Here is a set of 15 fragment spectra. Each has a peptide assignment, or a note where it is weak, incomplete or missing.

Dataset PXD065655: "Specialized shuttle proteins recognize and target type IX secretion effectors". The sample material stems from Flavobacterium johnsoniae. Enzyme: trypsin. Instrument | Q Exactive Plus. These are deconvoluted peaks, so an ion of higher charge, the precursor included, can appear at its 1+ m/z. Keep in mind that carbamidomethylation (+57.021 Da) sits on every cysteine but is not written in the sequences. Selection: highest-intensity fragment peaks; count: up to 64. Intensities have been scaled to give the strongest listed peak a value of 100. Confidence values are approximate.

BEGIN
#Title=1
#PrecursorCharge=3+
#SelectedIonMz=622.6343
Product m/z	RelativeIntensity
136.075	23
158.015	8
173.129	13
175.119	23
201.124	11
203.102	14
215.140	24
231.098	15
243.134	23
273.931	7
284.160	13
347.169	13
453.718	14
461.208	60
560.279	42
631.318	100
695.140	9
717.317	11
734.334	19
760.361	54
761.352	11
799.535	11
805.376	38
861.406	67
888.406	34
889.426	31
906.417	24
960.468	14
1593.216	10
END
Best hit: (+42.01)-KYEAEAATVTEAVNGDR (confidence 85%) or none of these (confidence 15%)
Precursor error: +0.4 ppm
Explained intensity: 80%
Fragment ions: {"136.075": "imm Y", "173.129": "int(TV-CO)", "175.119": "y1", "201.124": "int(TV)", "203.102": "int(TE-CO)", "231.098": "int(TE)", "347.169": "y3", "453.718": "b8++", "461.208": "y4", "560.279": "y5", "631.318": "y6", "717.317": "b6-NH3", "734.334": "b6", "760.361": "y7", "805.376": "b7", "861.406": "y8", "888.406": "b8-H2O", "906.417": "b8", "960.468": "y9"}

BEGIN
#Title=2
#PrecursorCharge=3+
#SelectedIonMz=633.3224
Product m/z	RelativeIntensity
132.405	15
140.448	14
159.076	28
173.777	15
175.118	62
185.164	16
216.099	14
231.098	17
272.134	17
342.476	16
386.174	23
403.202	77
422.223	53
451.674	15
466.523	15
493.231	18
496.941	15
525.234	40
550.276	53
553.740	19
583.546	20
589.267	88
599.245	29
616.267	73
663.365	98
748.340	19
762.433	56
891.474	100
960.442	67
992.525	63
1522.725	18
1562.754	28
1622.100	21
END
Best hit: KYPSTNNTTEVIQSTSK (confidence 90%)
Precursor error: +1.3 ppm
Explained intensity: 37%
Peptide ends: one end was not made by the enzyme
Fragment ions: {"216.099": "int(TN)", "231.098": "int(TE)", "422.223": "y4", "550.276": "y5", "663.365": "y6", "762.433": "y7", "891.474": "y8", "992.525": "y9"}

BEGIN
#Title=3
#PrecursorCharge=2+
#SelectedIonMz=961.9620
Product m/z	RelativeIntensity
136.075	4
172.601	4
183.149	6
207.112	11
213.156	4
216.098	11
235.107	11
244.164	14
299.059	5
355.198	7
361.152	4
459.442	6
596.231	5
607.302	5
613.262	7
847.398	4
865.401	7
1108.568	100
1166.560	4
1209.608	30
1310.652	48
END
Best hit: SFTNYTTPGSIFSFEPK (confidence 90%)
Precursor error: -0.2 ppm
Explained intensity: 85%
From protein: prolyl oligopeptidase (SAMN05444388_101632, A0A1M5GZK3)
Residues: 396-412
Peptide ends: one end was not made by the enzyme
Fragment ions: {"136.075": "imm Y", "207.112": "a2", "216.098": "int(TN)", "235.107": "b2", "244.164": "y2", "355.198": "y3-H2O", "596.231": "b5-NH3", "607.302": "y5", "613.262": "b5", "1108.568": "y10", "1209.608": "y11", "1310.652": "y12"}

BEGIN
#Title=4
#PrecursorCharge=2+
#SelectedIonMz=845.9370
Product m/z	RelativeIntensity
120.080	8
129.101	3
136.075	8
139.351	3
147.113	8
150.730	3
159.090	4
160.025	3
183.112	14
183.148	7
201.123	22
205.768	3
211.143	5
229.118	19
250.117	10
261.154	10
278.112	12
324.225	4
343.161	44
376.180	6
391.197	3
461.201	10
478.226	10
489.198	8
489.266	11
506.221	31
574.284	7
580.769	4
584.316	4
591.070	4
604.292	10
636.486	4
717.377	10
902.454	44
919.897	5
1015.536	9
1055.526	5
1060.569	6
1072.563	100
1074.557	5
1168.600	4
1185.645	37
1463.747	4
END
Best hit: N(+0.98)LNYIGLGQLDLDNK (confidence 95%)
Precursor error: +1.2 ppm
Explained intensity: 80%
Fragment ions: {"129.101": "y1-H2O", "136.075": "imm Y", "147.113": "y1", "201.123": "a2", "229.118": "b2", "250.117": "int(NY-CO)", "261.154": "y2", "278.112": "int(NY)", "343.161": "b3", "376.180": "y3", "391.197": "int(LNY)", "478.226": "a4", "489.198": "b4-NH3", "489.266": "y4", "506.221": "b4", "584.316": "y11-H2O++", "604.292": "y5", "717.377": "y6", "902.454": "y8", "1015.536": "y9", "1055.526": "y10-NH3", "1072.563": "y10", "1185.645": "y11"}

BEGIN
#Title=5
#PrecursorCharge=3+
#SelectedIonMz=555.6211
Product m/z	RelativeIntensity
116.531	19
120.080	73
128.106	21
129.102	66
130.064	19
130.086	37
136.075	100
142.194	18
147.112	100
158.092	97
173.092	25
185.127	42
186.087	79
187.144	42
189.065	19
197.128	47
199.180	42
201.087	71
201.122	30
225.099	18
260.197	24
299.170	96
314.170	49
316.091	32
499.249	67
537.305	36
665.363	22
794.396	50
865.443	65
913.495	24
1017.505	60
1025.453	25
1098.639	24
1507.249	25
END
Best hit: NAIAELSTAEQNYLK (confidence 99%)
Precursor error: -0.1 ppm
Explained intensity: 68%
Peptide ends: one end was not made by the enzyme
Fragment ions: {"129.102": "y1-H2O", "130.086": "y1-NH3", "136.075": "imm Y", "147.112": "y1", "158.092": "a2", "173.092": "int(TA)", "185.127": "int(AI)", "186.087": "b2", "201.087": "int(AE)", "201.122": "int(LS)", "260.197": "y2", "299.170": "b3", "314.170": "int(IAE)", "499.249": "b5", "537.305": "y4", "665.363": "y5", "794.396": "y6", "865.443": "y7"}

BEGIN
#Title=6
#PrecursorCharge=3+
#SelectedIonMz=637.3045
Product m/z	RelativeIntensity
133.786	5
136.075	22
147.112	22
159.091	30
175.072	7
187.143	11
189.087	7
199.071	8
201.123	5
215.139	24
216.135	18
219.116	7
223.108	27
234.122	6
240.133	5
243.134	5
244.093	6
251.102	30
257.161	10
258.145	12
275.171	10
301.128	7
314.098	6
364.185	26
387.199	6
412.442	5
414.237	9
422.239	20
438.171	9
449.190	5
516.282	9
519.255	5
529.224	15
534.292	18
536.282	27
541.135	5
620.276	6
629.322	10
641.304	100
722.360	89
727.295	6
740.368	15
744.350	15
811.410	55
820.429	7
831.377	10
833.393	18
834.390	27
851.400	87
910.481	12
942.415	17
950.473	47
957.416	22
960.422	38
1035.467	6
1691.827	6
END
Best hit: SKN(+0.98)GLQDSEVEWNFQK (confidence 70%) or SKNGLQ(+0.98)DSEVEWNFQK (confidence 30%)
Same sequence; the site is what is uncertain.
Fragment ions under the best match: {"147.112": "y1", "159.091": "imm W", "216.135": "b2", "244.093": "int(QD)", "257.161": "y2-H2O", "258.145": "y2-NH3", "275.171": "y2", "301.128": "int(WN)", "422.239": "y3", "519.255": "y4-NH3", "536.282": "y4", "629.322": "b6", "722.360": "y5", "744.350": "b7", "831.377": "b8", "833.393": "y6-H2O", "851.400": "y6", "942.415": "b9-H2O", "950.473": "y7", "960.422": "b9"}

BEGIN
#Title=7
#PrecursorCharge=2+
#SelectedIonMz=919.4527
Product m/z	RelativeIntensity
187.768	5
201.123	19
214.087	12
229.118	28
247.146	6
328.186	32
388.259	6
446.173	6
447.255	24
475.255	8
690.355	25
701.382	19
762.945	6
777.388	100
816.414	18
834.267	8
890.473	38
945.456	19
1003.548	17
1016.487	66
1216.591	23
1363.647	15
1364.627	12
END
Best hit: DIVFM(+15.99)SLAEDSPEQLK (confidence 90%)
Precursor error: +5.1 ppm
Explained intensity: 50%
From protein: Thiol-disulfide isomerase or thioredoxin (SAMN05444388_10221, A0A1M5IB72)
Residues: 180-195
Fragment ions: {"201.123": "a2", "229.118": "b2", "247.146": "int(VF)", "328.186": "b3", "388.259": "y3", "475.255": "b4", "701.382": "y6", "816.414": "y7", "945.456": "y8", "1016.487": "y9", "1216.591": "y11", "1363.647": "y12"}

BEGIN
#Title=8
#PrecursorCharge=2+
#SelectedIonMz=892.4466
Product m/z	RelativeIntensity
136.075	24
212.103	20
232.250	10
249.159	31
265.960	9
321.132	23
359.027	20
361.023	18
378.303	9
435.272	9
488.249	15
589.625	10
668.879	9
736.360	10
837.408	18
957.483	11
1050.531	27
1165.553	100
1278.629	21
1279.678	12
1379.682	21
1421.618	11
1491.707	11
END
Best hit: YIQTIN(+0.98)NVTADDIFR (confidence 95%)
Precursor error: -0.1 ppm
Explained intensity: 62%
From protein: Peptidase subfamily M16B-like protein (Fjoh_1543, A5FJP3)
Residues: 408-422
Fragment ions: {"136.075": "imm Y", "249.159": "a2", "435.272": "y3", "488.249": "b4-H2O", "736.360": "y6", "837.408": "y7", "1050.531": "y9", "1165.553": "y10", "1278.629": "y11", "1379.682": "y12"}

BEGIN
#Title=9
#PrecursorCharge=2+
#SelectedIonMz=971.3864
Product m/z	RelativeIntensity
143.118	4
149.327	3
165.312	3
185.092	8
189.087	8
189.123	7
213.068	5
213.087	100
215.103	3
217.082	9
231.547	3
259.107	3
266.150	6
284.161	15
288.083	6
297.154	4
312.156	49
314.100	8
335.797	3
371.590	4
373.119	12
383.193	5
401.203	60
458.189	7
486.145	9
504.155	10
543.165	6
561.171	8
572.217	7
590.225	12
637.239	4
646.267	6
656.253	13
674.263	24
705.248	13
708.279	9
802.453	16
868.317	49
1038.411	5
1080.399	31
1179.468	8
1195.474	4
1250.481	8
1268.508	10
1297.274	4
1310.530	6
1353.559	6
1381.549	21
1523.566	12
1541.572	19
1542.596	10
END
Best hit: DTDGDGIYDKDDACPDVA (confidence 90%)
Precursor error: +0.0 ppm
Explained intensity: 69%
Peptide ends: one end was not made by the enzyme
Fragment ions: {"185.092": "int(PD-CO)", "189.087": "a2", "189.123": "y2", "213.087": "int(PD)", "215.103": "int(DV)", "217.082": "b2", "288.083": "int(DGD)", "312.156": "int(PDV)", "314.100": "b3-H2O", "373.119": "int(CPD)", "383.193": "y4-H2O", "401.203": "y4", "486.145": "b5-H2O", "504.155": "b5", "543.165": "b6-H2O", "646.267": "a7", "656.253": "b7-H2O", "674.263": "b7", "868.317": "b16-H2O++", "1195.474": "b11", "1268.508": "y11", "1381.549": "b13", "1523.566": "b14-H2O", "1541.572": "b14"}

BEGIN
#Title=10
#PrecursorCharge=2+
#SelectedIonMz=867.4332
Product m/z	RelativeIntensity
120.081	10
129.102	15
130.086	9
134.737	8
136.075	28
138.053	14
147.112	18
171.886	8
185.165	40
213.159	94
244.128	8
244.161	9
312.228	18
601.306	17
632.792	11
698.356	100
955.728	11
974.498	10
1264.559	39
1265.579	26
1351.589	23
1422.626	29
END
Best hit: VLVASP(+15.99)SYDEAYLYK (confidence 35%) or none of these (confidence 65%)
Fragment ions: {"129.102": "y1-H2O", "130.086": "y1-NH3", "136.075": "imm Y", "147.112": "y1", "185.165": "a2", "213.159": "b2", "312.228": "b3", "632.792": "y10++", "1264.559": "y10", "1351.589": "y11", "1422.626": "y12"}

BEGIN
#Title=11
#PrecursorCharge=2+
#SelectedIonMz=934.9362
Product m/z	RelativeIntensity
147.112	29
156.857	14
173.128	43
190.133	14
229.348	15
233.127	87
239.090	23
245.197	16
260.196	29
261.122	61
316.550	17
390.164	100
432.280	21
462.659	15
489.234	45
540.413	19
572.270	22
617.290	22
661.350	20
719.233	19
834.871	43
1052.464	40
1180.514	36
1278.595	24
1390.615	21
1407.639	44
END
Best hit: SLPYEVQEM(+15.99)N(+0.98)NDATLK (confidence 85%) or none of these (confidence 15%)
Precursor error: +3.7 ppm
Explained intensity: 51%
From protein: Carboxyl-terminal processing protease (SAMN05444388_101511, A0A1M5GQG6)
Residues: 664-679
Fragment ions: {"147.112": "y1", "173.128": "a2", "260.196": "y2", "390.164": "int(PYE)", "432.280": "y4", "489.234": "int(PYEV)", "572.270": "b5-H2O", "617.290": "int(PYEVQ)", "661.350": "y6", "834.871": "y14++", "1180.514": "y10", "1390.615": "y12-H2O"}

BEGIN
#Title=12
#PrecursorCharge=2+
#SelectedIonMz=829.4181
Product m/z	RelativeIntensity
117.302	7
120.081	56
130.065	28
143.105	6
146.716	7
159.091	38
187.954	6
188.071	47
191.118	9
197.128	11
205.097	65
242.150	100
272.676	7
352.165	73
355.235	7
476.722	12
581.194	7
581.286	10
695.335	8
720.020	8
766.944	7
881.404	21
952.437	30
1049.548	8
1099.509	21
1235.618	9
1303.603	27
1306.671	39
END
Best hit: GAILPAGHFANWAFW (confidence 90%)
Precursor error: +0.9 ppm
Explained intensity: 64%
Peptide ends: one end was not made by the enzyme
Fragment ions: {"120.081": "imm F", "159.091": "imm W", "205.097": "y1", "242.150": "b3", "352.165": "y2", "355.235": "b4", "581.286": "int(PAGHFA)", "1049.548": "b11", "1235.618": "b12", "1303.603": "y11", "1306.671": "b13"}

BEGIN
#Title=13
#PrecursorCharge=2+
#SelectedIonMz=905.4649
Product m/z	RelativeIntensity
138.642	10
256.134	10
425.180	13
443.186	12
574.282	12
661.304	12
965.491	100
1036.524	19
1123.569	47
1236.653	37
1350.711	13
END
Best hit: TSNSAIISAPGDYSVTVK (confidence 60%) or none of these (confidence 40%)
Fragment ions: {"443.186": "b5-H2O", "574.282": "b6", "965.491": "y9", "1036.524": "y10", "1123.569": "y11", "1236.653": "y12"}

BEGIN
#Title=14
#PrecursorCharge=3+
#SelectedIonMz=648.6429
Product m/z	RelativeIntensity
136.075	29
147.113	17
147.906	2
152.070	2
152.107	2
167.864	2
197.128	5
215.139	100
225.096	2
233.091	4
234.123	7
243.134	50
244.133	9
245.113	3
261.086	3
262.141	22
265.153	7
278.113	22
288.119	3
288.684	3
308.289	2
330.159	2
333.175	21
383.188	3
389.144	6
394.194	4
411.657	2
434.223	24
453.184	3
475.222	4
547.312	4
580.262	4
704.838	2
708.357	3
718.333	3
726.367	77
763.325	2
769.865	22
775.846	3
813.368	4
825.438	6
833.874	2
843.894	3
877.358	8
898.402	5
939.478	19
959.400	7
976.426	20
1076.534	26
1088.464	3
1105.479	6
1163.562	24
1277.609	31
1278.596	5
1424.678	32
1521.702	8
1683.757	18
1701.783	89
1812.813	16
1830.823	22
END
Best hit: not identified

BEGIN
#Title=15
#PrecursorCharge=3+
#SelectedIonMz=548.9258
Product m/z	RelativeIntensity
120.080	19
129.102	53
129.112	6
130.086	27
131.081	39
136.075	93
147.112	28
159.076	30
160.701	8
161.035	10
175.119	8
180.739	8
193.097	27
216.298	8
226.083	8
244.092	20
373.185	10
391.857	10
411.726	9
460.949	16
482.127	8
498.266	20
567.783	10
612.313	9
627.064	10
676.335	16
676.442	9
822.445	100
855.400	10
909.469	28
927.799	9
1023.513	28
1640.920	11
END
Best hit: ASGYDQNSPINHVDK (confidence 99%)
Precursor error: +1.0 ppm
Explained intensity: 72%
Peptide ends: one end was not made by the enzyme
Fragment ions: {"129.102": "y1-H2O", "130.086": "y1-NH3", "131.081": "a2", "136.075": "imm Y", "147.112": "y1", "159.076": "b2", "244.092": "int(DQ)", "411.726": "y7++", "498.266": "y4", "567.783": "y10-NH3++", "612.313": "y5", "676.335": "int(PINHVD)", "822.445": "y7", "909.469": "y8", "1023.513": "y9"}